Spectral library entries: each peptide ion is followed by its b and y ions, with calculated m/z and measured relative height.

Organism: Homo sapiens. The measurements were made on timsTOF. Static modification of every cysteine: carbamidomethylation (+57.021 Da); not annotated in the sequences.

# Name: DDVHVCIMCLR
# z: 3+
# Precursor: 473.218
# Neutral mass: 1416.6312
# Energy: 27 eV
#mz Abundance annotation
283.632 329 b5++
288.203 353 y2+
363.647 509 b6++
448.234 1000 y3+
467.188 522 b4+
544.762 370 y8++
566.257 183 b5+
579.274 630 y4+
594.296 387 y9++
651.809 433 y10++
692.358 204 y5+
726.288 260 b6+
839.372 488 b7+
852.389 547 y6+
951.457 173 y7+
970.412 214 b8+

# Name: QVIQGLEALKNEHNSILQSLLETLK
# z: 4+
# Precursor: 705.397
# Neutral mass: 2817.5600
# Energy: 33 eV
#mz Abundance annotation
361.245 1000 y3+
526.298 778 b5+
603.371 435 y5+
716.455 806 y6+
748.428 954 y13++
803.487 315 y7+
931.546 343 y8+
990.560 991 y17++
1044.630 528 y9+

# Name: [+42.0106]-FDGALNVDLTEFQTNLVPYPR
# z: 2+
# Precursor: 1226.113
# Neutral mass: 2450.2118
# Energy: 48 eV
#mz Abundance annotation
272.172 188 y2+
362.135 125 b3+
433.172 176 b4+
435.235 173 y3+
532.288 1000 y4+
546.256 265 b5+
631.356 288 y5+
660.299 560 b6+
744.440 89 y6+
759.367 132 b7+
858.483 346 y7+
874.394 137 b8+
959.531 104 y8+
987.478 181 b9+
1087.589 206 y9+
1088.526 196 b10+
1217.568 79 b11+
1234.658 132 y10+
1464.748 140 y12+
1577.832 171 y13+
1692.859 117 y14+

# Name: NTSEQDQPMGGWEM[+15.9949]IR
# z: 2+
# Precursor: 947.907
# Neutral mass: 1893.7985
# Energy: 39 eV
#mz Abundance annotation
288.203 276 y2+
303.130 488 b3+
432.173 384 b4+
435.238 330 y3+
560.231 296 b5+
564.281 236 y4+
675.258 340 b6+
750.360 434 y5+
803.317 493 b7+
807.382 187 y6+
864.403 1000 y7+
995.444 148 y8+
1031.410 335 b9+
1088.431 246 b10+
1092.496 931 y9+
1145.453 202 b11+
1220.555 143 y10+
1331.532 217 b12+
1335.582 217 y11+
1460.575 340 b13+
1463.641 197 y12+
1592.683 271 y13+